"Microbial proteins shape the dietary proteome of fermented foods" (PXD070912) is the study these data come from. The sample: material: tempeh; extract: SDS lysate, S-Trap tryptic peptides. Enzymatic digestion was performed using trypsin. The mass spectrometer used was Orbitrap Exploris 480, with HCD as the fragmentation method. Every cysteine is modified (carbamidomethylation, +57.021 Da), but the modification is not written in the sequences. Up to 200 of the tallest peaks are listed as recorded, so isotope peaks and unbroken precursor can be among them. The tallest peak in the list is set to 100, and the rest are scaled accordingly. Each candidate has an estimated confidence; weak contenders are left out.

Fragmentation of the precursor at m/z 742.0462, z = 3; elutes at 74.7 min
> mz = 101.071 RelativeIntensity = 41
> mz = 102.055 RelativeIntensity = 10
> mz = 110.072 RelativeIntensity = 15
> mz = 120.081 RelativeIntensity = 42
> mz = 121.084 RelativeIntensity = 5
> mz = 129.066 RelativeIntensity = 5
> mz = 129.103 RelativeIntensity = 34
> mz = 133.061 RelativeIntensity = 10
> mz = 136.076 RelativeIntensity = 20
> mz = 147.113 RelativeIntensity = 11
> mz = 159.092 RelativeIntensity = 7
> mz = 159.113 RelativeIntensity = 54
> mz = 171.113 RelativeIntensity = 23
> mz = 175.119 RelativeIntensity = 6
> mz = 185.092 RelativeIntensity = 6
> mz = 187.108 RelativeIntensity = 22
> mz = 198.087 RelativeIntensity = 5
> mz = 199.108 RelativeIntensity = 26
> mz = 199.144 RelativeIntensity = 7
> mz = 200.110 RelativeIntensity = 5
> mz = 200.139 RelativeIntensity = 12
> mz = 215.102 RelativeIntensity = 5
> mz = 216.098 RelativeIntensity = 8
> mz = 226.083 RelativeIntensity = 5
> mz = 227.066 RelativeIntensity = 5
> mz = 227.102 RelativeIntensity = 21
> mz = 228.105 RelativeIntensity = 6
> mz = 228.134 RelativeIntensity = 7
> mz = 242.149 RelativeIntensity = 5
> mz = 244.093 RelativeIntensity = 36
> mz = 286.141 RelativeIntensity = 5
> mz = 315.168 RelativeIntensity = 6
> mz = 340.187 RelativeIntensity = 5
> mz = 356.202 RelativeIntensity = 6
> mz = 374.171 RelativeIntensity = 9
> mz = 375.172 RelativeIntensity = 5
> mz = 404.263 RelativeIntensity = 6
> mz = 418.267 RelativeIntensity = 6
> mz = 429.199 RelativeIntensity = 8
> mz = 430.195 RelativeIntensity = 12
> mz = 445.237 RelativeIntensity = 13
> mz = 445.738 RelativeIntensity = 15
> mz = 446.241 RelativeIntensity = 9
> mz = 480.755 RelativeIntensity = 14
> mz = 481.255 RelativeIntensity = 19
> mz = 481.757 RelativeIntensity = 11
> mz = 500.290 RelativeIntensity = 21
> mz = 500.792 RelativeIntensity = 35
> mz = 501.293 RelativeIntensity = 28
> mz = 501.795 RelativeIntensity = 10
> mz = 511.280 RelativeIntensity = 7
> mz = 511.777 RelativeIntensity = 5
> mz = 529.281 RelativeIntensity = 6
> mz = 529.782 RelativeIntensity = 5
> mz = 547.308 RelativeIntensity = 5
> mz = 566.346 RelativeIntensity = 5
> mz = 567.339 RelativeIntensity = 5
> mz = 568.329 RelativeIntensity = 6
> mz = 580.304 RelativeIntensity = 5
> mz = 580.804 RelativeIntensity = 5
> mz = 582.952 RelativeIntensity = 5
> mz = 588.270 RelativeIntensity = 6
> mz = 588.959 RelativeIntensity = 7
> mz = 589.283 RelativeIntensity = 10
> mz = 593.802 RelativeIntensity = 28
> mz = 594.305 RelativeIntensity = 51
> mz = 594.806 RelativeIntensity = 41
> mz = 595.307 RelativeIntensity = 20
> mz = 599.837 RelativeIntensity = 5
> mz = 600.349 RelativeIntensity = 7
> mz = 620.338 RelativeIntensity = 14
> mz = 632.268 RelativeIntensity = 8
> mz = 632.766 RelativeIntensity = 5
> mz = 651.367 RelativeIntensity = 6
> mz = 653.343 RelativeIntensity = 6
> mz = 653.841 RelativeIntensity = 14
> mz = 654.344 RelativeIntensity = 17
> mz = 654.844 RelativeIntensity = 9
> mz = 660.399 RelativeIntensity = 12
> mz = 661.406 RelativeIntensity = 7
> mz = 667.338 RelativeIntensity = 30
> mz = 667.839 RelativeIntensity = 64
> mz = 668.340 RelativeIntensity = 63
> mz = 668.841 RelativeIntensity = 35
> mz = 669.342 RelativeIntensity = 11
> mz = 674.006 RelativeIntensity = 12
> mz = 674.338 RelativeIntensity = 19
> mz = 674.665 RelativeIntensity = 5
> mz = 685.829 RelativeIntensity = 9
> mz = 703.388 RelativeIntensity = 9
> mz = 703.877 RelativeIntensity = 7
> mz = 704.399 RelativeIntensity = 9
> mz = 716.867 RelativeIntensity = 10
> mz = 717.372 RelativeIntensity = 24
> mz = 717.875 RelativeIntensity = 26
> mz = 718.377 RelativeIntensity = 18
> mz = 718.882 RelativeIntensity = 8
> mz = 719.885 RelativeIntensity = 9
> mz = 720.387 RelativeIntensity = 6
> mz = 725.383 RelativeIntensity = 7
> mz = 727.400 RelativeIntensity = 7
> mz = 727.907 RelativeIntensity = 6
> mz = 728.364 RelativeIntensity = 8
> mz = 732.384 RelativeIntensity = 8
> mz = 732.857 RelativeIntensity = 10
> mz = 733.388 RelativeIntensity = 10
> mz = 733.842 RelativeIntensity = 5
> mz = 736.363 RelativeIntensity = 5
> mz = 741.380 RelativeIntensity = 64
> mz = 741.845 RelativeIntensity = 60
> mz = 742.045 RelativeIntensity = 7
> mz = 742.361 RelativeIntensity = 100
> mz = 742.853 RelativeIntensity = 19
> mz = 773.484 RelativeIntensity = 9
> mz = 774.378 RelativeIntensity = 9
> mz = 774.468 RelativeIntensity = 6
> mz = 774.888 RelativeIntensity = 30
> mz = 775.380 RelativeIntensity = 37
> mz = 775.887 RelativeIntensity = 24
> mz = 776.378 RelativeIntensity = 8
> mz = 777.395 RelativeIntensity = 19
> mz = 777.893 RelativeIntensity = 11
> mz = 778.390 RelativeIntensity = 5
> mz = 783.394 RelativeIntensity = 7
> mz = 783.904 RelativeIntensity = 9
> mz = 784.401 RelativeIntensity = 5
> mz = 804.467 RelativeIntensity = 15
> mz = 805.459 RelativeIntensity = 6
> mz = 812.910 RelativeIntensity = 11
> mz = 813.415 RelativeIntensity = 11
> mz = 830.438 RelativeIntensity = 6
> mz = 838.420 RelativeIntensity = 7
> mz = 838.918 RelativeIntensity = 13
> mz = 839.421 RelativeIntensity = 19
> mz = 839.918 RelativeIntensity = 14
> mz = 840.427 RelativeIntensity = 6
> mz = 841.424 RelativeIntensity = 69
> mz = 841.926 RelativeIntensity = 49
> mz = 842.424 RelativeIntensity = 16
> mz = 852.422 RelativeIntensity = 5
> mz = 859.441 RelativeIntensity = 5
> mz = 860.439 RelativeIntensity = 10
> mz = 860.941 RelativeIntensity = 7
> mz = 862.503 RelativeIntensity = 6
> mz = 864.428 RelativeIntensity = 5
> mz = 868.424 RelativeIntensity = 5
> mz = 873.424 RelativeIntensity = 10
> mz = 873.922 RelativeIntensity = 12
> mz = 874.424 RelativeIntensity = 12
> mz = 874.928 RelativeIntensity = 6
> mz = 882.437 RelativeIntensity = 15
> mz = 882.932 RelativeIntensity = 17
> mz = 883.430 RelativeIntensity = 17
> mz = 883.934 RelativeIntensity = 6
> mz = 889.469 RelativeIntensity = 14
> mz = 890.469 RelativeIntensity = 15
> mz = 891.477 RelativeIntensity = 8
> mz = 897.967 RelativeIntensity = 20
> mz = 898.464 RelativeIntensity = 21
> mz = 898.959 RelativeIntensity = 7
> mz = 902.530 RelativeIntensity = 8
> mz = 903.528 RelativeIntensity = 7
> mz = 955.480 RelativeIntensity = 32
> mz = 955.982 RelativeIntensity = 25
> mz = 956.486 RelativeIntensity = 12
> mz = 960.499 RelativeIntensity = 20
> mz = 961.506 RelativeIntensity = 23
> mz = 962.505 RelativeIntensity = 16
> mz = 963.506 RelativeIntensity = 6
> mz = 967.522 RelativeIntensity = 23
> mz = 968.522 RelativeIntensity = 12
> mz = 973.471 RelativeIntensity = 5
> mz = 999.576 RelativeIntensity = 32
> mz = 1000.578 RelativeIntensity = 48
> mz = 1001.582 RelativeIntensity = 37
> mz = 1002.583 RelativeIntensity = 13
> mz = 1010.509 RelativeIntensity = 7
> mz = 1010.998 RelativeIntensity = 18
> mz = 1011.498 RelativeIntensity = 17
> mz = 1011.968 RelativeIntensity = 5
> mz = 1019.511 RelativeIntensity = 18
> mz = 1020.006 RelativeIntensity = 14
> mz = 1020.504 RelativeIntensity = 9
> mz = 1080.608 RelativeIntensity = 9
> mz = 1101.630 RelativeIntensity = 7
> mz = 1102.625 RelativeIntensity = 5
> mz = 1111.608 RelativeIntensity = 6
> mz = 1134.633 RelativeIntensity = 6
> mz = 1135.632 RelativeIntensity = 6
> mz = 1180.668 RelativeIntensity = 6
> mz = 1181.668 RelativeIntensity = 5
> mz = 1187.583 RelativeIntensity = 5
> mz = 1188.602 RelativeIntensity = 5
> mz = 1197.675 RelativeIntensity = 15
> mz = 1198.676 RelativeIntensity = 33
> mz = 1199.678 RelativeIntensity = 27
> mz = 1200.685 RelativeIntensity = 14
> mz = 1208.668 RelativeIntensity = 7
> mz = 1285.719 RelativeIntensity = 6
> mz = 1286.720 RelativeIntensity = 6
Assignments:
- imm. Q, 101.071
- imm. E, 102.055
- y1-H2O, 129.103
- imm. Y, 136.076
- y1, 147.113
- a2, 159.113
- b2, 187.108
- internal-LGA, 242.149
- internal-GAD, 244.093
- internal-DLG, 286.141
- b3, 315.168
- y3, 404.263
- b4, 430.195
- y5, 620.338
- y12^2, 719.885
- y12^2 iso1, 720.387
- precursor-NH3^3, 736.363
- precursor^3, 742.045
- y13^2, 777.395
- y13^2 iso1, 777.893
- y13^2 iso2, 778.390
- y7, 804.467
- y14^2, 812.910
- y14^2 iso1, 813.415
- y15^2, 841.424
- y15^2 iso1, 841.926
- y15^2 iso2, 842.424
- y16^2, 897.967
- y16^2 iso1, 898.464
- y16^2 iso2, 898.959
- y17^2, 955.480
- y17^2 iso1, 955.982
- y17^2 iso2, 956.486
- y8, 967.522
- y8 iso1, 968.522
- y18-H2O^2, 1010.509
- y18-NH3^2, 1010.998
- y18-NH3^2 iso1, 1011.498
- y18^2, 1019.511
- y18^2 iso1, 1020.006
- y18^2 iso2, 1020.504
- y9, 1080.608
- y10, 1208.668
Peptide call: SVQDLGADTEQIYAITDRTK [firm, 99%]
Modified residues: none | Elemental formula: C94H154N26O36 | Precursor error: +6.7 ppm | Matched intensity: 26% | Cleavages seen: 14 of 19 | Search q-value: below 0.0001 | Observed mass: 2223.117 Da